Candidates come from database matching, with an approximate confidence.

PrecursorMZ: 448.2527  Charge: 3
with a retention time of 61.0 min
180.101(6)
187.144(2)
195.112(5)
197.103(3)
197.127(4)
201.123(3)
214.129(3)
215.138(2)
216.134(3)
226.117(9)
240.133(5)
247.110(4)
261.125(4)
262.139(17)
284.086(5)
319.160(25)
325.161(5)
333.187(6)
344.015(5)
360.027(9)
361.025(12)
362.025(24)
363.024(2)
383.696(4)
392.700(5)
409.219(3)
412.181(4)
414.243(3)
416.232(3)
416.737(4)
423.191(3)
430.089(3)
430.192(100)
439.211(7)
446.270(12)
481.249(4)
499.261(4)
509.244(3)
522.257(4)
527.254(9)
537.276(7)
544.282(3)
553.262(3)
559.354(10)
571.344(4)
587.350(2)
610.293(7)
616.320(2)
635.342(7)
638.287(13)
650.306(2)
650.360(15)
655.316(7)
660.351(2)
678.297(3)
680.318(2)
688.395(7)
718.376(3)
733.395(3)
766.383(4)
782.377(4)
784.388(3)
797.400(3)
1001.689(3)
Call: GRPSEKEILSAR [90%]
Chemical formula: C56H99N19O19; Monoisotopic mass: 1341.7365 Da; Precursor mass error: -0.1 ppm; Bond coverage: 6 of 11; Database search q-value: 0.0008; Species: Chlorobaculum tepidum; Stretches of unproven order: G1-R2, P3-E5, S10-R12
Assignments:
180.101(6) (?)
187.144(2) (?)
195.112(5) (?)
197.103(3) (b2-NH3)
197.127(4) (?)
201.123(3) (?)
214.129(3) (b2)
215.138(2) (?)
216.134(3) (?)
226.117(9) (?)
240.133(5) (?)
247.110(4) (?)
261.125(4) (?)
262.139(17) (?)
284.086(5) (?)
319.160(25) (?)
325.161(5) (?)
333.187(6) (y3)
344.015(5) (?)
360.027(9) (?)
361.025(12) (?)
362.025(24) (?)
363.024(2) (?)
383.696(4) (b7-H2O^2)
392.700(5) (b7^2)
409.219(3) (?)
412.181(4) (?)
414.243(3) (?)
416.232(3) (?)
416.737(4) (?)
423.191(3) (?)
430.089(3) (?)
430.192(100) (?)
439.211(7) (?)
446.270(12) (y4)
481.249(4) (?)
499.261(4) (a5)
509.244(3) (b5-H2O)
522.257(4) (?)
527.254(9) (b5)
537.276(7) (?)
544.282(3) (?)
553.262(3) (?)
559.354(10) (y5)
571.344(4) (?)
587.350(2) (?)
610.293(7) (?)
616.320(2) (?)
635.342(7) (?)
638.287(13) (?)
650.306(2) (?)
650.360(15) (?)
655.316(7) (?)
660.351(2) (?)
678.297(3) (?)
680.318(2) (?)
688.395(7) (y6)
718.376(3) (?)
733.395(3) (?)
766.383(4) (b7-H2O)
782.377(4) (?)
784.388(3) (b7)
797.400(3) (?)
1001.689(3) (?)

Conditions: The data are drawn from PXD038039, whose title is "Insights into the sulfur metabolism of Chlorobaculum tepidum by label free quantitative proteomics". Source species: Chlorobaculum tepidum TLS. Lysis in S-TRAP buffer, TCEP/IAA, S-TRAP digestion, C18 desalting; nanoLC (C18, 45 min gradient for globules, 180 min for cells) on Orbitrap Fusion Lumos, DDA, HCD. Recorded for this sample: material: whole cell lysate; time: 20 hours post incubation. Protease used: trypsin. How were the ions fragmented? By HCD.